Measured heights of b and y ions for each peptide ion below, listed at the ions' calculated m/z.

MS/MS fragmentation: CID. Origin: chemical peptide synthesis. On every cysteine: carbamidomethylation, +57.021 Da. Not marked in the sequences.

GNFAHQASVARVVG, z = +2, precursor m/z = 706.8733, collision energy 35
274.176 : 20 (y3)
319.140 : 50 (b3)
390.177 : 20 (b4)
430.277 : 50 (y4)
501.314 : 100 (y5)
512.288 : 180 (y10++)
527.236 : 120 (b5)
547.807 : 50 (y11++)
570.289 : 310 (b11++)
600.383 : 60 (y6)
619.823 : 609 (b12++)
621.341 : 110 (y12++)
655.295 : 300 (b6)
669.357 : 999 (b13++)
678.363 : 30 (y13++)
687.415 : 160 (y7)
726.332 : 70 (b7)
758.452 : 310 (y8)
813.364 : 30 (b8)
886.510 : 260 (y9)
912.432 : 50 (b9)
983.469 : 40 (b10)
1023.569 : 160 (y10)
1094.607 : 50 (y11)

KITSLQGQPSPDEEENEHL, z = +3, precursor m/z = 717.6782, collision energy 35
242.186 : 10 (b2)
269.161 : 20 (y2)
343.234 : 30 (b3)
398.203 : 10 (y3)
428.748 : 60 (b8++)
430.266 : 20 (b4)
477.274 : 20 (b9++)
512.246 : 80 (y4)
520.790 : 140 (b10++)
543.350 : 80 (b5)
556.231 : 470 (y9++)
569.317 : 40 (b11++)
626.830 : 30 (b12++)
641.289 : 60 (y5)
648.273 : 999 (y11++)
671.409 : 160 (b6)
691.352 : 60 (b13++)
728.430 : 50 (b7)
740.813 : 120 (y13++)
755.873 : 20 (b14++)
770.332 : 60 (y6)
804.842 : 90 (y14++)
820.394 : 30 (b15++)
856.489 : 539 (b8)
861.384 : 20 (y15++)
877.416 : 10 (b16++)
899.374 : 50 (y7)
904.900 : 40 (y16++)
955.424 : 50 (y17++)
1010.466 : 30 (b18++)
1011.966 : 60 (y18++)
1014.401 : 30 (y8)
1040.573 : 170 (b10)
1111.454 : 360 (y9)
1198.486 : 20 (y10)
1295.539 : 120 (y11)

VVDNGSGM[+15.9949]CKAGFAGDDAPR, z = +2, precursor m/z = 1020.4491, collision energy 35
343.209 : 421 (y3)
458.236 : 315 (y4)
630.284 : 210 (y6)
701.321 : 263 (y7)
806.846 : 158 (y16++)
848.390 : 158 (y8)
849.348 : 105 (b17++)
863.867 : 999 (y17++)
905.411 : 526 (y9)
921.381 : 315 (y18++)
970.915 : 105 (y19++)
976.448 : 421 (y10)
1104.543 : 105 (y11)
1135.487 : 105 (b11)
1264.574 : 158 (y12)
1582.662 : 263 (b16)
1697.689 : 315 (b17)

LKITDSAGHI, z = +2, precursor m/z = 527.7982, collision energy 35
242.186 : 350 (b2)
242.629 : 50 (y5++)
269.161 : 40 (y2)
286.176 : 20 (b5++)
300.143 : 30 (y6++)
326.182 : 50 (y3)
329.692 : 20 (b6++)
350.667 : 10 (y7++)
355.270 : 200 (b3)
393.721 : 10 (b8++)
397.219 : 100 (y4)
407.209 : 30 (y8++)
456.318 : 70 (b4)
462.251 : 729 (b9++)
471.256 : 579 (y9++)
484.251 : 360 (y5)
571.345 : 210 (b5)
599.278 : 110 (y6)
658.377 : 20 (b6)
700.326 : 460 (y7)
729.414 : 30 (b7)
786.436 : 20 (b8)
813.410 : 999 (y8)
923.495 : 40 (b9)
941.505 : 20 (y9)

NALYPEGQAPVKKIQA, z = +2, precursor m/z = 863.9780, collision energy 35
299.171 : 310 (b3)
331.198 : 30 (y3)
459.293 : 80 (y4)
462.235 : 130 (b4)
520.317 : 30 (y10++)
587.388 : 100 (y5)
633.364 : 609 (y12++)
634.835 : 70 (b12++)
686.456 : 20 (y6)
688.330 : 50 (b6)
698.883 : 40 (b13++)
714.896 : 270 (y13++)
745.352 : 30 (b7)
755.425 : 519 (b14++)
771.438 : 170 (y14++)
783.509 : 300 (y7)
806.956 : 80 (y15++)
819.454 : 549 (b15++)
854.546 : 140 (y8)
873.410 : 20 (b8)
944.447 : 110 (b9)
1039.626 : 200 (y10)
1041.500 : 40 (b10)
1140.568 : 40 (b11)
1168.668 : 60 (y11)
1265.721 : 999 (y12)
1268.663 : 50 (b12)
1396.758 : 90 (b13)
1428.785 : 140 (y13)
1509.842 : 60 (b14)
1541.869 : 10 (y14)

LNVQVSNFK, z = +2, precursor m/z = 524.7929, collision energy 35
228.134 : 849 (b2)
294.181 : 130 (y2)
327.203 : 360 (b3)
408.224 : 190 (y3)
411.229 : 210 (y7++)
455.261 : 180 (b4)
468.251 : 70 (y8++)
495.256 : 819 (y4)
554.330 : 210 (b5)
594.325 : 789 (y5)
641.362 : 60 (b6)
722.383 : 929 (y6)
755.405 : 50 (b7)
821.452 : 999 (y7)
902.473 : 40 (b8)
935.495 : 80 (y8)

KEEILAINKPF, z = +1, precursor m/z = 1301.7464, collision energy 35
500.271 : 20 (b4)
613.356 : 70 (b5)
618.361 : 20 (y5)
684.393 : 190 (b6)
689.398 : 40 (y6)
797.477 : 569 (b7)
802.482 : 20 (y7)
911.520 : 230 (b8)
915.566 : 30 (y8)
1039.615 : 999 (b9)
1044.609 : 30 (y9)
1136.667 : 120 (b10)
1173.651 : 20 (y10)

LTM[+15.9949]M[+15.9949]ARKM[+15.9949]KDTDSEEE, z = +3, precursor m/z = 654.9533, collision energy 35
215.139 : 24 (b2)
277.103 : 37 (y2)
493.178 : 24 (y4)
570.290 : 24 (b9++)
580.247 : 24 (b5)
614.256 : 24 (y10++)
627.804 : 463 (b10++)
678.328 : 12 (b11++)
692.306 : 24 (y11++)
709.252 : 24 (y6)
727.825 : 61 (y12++)
736.348 : 171 (b6)
779.357 : 49 (b13++)
801.343 : 207 (y13++)
843.878 : 719 (b14++)
874.860 : 195 (y14++)
908.400 : 999 (b15++)
925.384 : 85 (y15++)

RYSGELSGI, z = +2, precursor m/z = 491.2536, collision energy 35
189.123 : 416 (y2)
276.155 : 486 (y3)
320.172 : 42 (b2)
353.680 : 28 (b6++)
389.239 : 250 (y4)
397.196 : 97 (b7++)
407.204 : 55 (b3)
425.706 : 278 (b8++)
464.225 : 28 (b4)
575.304 : 28 (y6)
593.268 : 319 (b5)
662.336 : 42 (y7)
706.352 : 943 (b6)
793.384 : 999 (b7)
850.405 : 777 (b8)